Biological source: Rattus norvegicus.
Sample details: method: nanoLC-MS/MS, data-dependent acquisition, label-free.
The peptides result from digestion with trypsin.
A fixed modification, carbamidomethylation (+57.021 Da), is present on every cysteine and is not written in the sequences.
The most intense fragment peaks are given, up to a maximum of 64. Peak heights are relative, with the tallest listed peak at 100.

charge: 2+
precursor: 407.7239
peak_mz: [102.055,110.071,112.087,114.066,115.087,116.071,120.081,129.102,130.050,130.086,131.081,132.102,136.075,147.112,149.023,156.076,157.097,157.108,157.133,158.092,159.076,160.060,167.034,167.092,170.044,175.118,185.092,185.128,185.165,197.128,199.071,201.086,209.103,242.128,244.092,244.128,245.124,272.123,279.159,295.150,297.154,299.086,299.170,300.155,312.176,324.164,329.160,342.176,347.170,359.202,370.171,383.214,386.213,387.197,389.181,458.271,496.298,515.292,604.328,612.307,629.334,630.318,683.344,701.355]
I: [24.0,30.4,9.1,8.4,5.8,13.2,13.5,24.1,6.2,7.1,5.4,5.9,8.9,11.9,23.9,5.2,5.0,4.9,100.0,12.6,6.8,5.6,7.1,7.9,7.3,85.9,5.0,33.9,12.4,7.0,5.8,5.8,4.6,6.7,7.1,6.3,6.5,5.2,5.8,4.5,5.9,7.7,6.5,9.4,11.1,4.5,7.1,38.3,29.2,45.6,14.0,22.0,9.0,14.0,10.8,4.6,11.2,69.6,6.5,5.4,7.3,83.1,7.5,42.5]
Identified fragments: 112.087: immonium R-NH3, 129.102: int GV-CO, 157.097: int GV, 157.108: y1-H2O, 157.133: a2, 158.092: y1-NH3, 175.118: y1, 185.092: int PS, 185.128: b2, 197.128: int VP, 244.092: int ADG, 245.124: y2-NH3, 272.123: int DGV, 300.155: b3, 342.176: y3-NH3, 359.202: y3, 458.271: y4, 515.292: y5, 612.307: y6-H2O, 630.318: y6, 683.344: y7-H2O, 701.355: y7
Suggested sequence: LADGVPSR, probability 0.99
Modified residues: none; Formula: C34H59N11O12; Theoretical neutral mass: 813.4345 Da; Matched intensity: 59%; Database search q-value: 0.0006; Measured neutral mass: 813.433 Da; Cleavage: one end was not made by the enzyme; Order not fixed by the main ion series: P6-S7